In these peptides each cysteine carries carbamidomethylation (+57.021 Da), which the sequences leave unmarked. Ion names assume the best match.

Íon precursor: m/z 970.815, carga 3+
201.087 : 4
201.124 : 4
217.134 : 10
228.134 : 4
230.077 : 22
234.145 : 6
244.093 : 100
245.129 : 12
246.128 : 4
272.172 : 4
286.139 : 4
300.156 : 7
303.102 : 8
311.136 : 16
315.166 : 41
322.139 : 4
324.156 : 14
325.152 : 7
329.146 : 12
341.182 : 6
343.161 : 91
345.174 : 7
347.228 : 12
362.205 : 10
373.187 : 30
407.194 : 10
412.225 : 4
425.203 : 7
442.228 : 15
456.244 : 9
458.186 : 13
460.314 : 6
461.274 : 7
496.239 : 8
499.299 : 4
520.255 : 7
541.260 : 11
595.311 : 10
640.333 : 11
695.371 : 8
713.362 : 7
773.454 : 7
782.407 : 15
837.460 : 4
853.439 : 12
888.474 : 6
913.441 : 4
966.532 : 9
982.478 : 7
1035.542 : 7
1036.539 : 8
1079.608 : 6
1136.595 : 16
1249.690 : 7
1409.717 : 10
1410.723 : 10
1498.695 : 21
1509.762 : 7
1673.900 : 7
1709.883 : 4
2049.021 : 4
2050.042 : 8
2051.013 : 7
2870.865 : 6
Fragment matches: y3 +TVK (347.23), y4 +L (460.31), y7 +QAN (773.45), y8 +D (888.47), y9 +F (1035.54), y10 +T (1136.60), y11 +I (1249.69), y12 +C (1409.72), y19 (2049.02), b2 +(carb)-EA (244.09), b3 +V (343.16), b3-H2O (325.15), a3 (315.17), internal-AE (201.09), internal-TV (201.12), internal-FP-CO (217.13), internal-NL (228.13), internal-FP (245.13), internal-VAE (300.16), internal-PGSV (341.18), internal-ITF (362.21), internal-PFQ (373.19), internal-FPFQ (520.26), internal-PGSVAE (541.26), y9 M+1 (1036.54), y12 M+1 (1410.72)
Peptide matches:
- (carb)-EAVFPFQPGSVAEVCITFDQANLTVK (90%)
PTMs: carbamylation on the N-terminus; Elemental formula: C131H200N32O41S; Calculated mass: 2909.4269 Da; Explained intensity: 57%; Bond coverage: 11 of 25; From protein: Galectin-1 (LGALS1, P09382); Taxon: Homo sapiens

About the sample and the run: Sample species: Homo sapiens. Experimental condition: material: eutopic endometrial stromal cells; method: SILAC spike-in standard, Q Exactive LC-MS/MS. Protease: trypsin. The fragmentation method was HCD.